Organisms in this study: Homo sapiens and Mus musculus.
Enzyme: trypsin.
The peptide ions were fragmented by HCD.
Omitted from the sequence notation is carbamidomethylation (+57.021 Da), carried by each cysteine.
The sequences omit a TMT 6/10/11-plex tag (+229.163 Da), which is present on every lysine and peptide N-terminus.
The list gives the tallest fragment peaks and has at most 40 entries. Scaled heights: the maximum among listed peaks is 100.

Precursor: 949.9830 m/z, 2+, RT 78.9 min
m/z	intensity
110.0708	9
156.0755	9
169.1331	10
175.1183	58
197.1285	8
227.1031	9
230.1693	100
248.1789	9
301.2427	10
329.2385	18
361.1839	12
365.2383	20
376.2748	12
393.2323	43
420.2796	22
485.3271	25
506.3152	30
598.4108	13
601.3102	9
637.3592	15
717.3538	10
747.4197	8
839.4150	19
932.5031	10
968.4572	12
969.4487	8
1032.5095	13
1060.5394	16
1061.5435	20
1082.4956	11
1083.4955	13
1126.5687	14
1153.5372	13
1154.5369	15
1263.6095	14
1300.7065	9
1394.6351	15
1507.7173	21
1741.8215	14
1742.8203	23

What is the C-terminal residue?
Arginine (R).

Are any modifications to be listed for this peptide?
None to report.

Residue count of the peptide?
14 residues in total.

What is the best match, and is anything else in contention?
YLMSDENAPVFLDR
Assignment confidence: 0.99

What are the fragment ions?
ion	m/z
y1	175.1183
y9	1060.5394
b1	393.2323
b2	506.3152
b3	637.3592
b5	839.4150
b6	968.4572
b7	1082.4956
b8	1153.5372
a1	365.2383
cleaved tag	230.1693
y9 isotope	1061.5435
b7 isotope	1083.4955
b8 isotope	1154.5369

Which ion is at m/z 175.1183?
Assignment for m/z 175.1183: y1, i.e. the last residue (R), charge 1+.

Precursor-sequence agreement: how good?
Since the calculated m/z is 949.9796, the error works out to +3.6 ppm.